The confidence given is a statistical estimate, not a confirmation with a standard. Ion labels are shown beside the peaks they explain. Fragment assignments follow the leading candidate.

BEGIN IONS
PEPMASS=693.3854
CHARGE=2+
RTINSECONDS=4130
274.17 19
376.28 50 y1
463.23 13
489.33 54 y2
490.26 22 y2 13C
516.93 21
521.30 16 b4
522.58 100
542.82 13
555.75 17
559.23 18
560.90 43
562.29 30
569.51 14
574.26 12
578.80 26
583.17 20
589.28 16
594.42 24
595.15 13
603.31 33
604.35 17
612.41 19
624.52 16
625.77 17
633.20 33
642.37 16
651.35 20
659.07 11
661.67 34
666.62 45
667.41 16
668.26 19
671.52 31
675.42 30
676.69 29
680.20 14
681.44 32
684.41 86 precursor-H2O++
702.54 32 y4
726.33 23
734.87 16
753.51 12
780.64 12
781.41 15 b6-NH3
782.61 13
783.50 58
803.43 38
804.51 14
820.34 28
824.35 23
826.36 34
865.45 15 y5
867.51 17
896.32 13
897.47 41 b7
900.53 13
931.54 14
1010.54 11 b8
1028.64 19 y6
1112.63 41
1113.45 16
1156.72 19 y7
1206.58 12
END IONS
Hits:
1. TQQYYNVLK(+229.16), 99%
Mods: a TMT 6/10/11-plex tag on K9
Formula: C61[13C]4H101N14[15N]O18
Theoretical neutral mass: 1384.7554 Da
Error: +0.6 ppm
Share of listed intensity explained: 24%
Cleavages seen: 6 of 8
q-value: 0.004
Neutral mass: 1384.756 Da
Order taken from the database: T1-Q2, N6-V7

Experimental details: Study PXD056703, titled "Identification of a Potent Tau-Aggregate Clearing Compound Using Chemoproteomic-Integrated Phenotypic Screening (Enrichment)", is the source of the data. Sample organism: Homo sapiens. Digestion enzyme: trypsin. The spectra come from Orbitrap Fusion Lumos, and fragmentation was by CID. Low-resolution MS/MS; allow 0.5 m/z on fragment masses.